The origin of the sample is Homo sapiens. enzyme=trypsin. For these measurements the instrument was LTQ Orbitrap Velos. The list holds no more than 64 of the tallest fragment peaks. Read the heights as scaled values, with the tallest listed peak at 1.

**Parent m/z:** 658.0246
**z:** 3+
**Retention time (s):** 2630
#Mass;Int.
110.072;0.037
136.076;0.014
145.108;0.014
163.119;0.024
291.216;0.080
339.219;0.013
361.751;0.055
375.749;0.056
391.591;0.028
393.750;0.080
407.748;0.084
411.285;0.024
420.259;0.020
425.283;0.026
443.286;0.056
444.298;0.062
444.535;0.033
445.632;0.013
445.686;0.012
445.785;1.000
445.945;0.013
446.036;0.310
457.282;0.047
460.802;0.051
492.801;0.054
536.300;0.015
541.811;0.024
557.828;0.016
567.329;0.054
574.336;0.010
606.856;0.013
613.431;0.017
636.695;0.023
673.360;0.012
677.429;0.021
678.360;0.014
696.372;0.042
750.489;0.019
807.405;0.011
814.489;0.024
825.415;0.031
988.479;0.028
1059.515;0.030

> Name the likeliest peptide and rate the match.
[iTRAQ4plex]-K[iTRAQ4plex]LM[Oxidation]HVAYEEFEK[iTRAQ4plex] (almost certain)

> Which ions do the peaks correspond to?
407.748 (b_4^2) | 291.216 (y_1) | 492.801 (b_6^2) | 567.329 (y_3) | 457.282 (b_5^2) | 696.372 (y_4) | 110.072 (H immonium) | 825.415 (y_5) | 1059.515 (y_7) | 988.479 (y_6) | 814.489 (b_4) | 636.695 (precursor-CH4SO^3) | 677.429 (b_3) | 420.259 (y_2) | 750.489 (b_4-CH4SO) | 613.431 (b_3-CH4SO) | 136.076 (Y immonium) | 678.360 (y_4-H2O) | 339.219 (b_3^2) | 807.405 (y_5-H2O) | 574.336 (b_7^2)